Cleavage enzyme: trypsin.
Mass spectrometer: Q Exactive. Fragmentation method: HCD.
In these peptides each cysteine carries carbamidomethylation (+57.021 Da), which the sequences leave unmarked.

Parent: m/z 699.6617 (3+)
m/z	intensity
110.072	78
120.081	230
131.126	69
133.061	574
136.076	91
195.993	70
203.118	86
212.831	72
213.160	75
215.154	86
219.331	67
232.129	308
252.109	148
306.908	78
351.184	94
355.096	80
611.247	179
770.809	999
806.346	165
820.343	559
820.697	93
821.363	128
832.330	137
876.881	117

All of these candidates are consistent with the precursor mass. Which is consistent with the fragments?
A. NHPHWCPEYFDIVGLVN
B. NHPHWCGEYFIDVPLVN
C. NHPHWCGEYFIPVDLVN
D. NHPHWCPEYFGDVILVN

Answer: D
Matches (b and y ions) = 6 for A, 5 for B, 5 for C and 8 for D.

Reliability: 0.99
Annotated peaks: y1+ 133.061, y2+ 232.129, b2+ 252.109, b6+ 832.330, b9++ 611.247, b12++ 770.809, b13++ 820.343, b14++ 876.881, internal VI 213.160, immonium H 110.072, immonium F 120.081, immonium Y 136.076